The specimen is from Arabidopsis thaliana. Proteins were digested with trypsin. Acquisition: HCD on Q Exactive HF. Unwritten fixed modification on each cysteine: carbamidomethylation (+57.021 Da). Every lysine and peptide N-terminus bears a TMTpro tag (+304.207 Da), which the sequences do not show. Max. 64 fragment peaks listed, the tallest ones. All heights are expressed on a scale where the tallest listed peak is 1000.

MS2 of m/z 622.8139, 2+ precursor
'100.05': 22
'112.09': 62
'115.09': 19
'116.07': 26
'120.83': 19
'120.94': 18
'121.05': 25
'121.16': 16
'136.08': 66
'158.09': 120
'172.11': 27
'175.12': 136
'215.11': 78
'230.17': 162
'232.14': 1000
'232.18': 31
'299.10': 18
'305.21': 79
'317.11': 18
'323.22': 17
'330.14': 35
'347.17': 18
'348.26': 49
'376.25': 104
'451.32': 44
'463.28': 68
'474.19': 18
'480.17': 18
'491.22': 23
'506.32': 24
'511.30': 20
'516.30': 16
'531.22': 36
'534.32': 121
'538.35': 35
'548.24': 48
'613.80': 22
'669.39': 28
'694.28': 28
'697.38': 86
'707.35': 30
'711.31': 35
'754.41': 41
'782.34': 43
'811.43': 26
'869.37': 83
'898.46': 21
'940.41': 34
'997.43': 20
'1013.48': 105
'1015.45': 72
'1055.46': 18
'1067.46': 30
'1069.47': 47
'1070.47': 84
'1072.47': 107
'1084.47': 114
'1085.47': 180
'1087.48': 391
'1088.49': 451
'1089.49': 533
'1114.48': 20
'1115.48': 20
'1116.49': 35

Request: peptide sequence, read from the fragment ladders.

The neutral mass of the precursor (m/z 622.8139, 2+) is 1243.613 Da.

Reading the y ions from the C-terminus, with water plus a proton (19.018) as the start:
y1 175.12: +156.10 = R
y2 232.14: +57.02 = G
y3 347.17: +115.03 = D
y5 491.22: +144.05 = a gap that fits G + S (order open)
y6 548.24: +57.02 = G
y7 711.31: +163.07 = Y
y8 782.34: +71.03 = A
y9 869.37: +87.03 = S
Spacing between the final y ion and MH+: 375.25 = A with the terminal +304.21

b ladder, read from the N-terminal end, beginning with a proton (1.007):
b1 376.25: +375.24 = A with the terminal +304.21
b2 463.28: +87.03 = S
b3 534.32: +71.04 = A
b4 697.38: +163.06 = Y
b5 754.41: +57.03 = G
b6 811.43: +57.02 = G
b7 898.46: +87.03 = S
b8 1013.48: +115.02 = D
MH+ minus water minus the last b ion: 213.13 = a gap that fits G + R, or N + V (order open)

The peptide comes out as ASAYGGSDGR, calculated mass 1243.612 Da.

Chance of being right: 0.99
Assignments: y2 232.14, y1 175.12, b3 534.32, y1-NH3 158.09, b8 1013.48, b1 376.25, b4 697.38, y9 869.37, cleaved tag 305.21, y2-NH3 215.11, b2 463.28, imm Y 136.08, imm R-NH3 112.09, a1 348.26, y6 548.24, y8 782.34, b5 754.41, y6-NH3 531.22, y3-NH3 330.14, y7 711.31, y7-NH3 694.28, a4 669.39, b6 811.43, a3 506.32, y5 491.22, p-H2O++ 613.80, b7 898.46, y5-NH3 474.19, int. GGSD 317.11, y3 347.17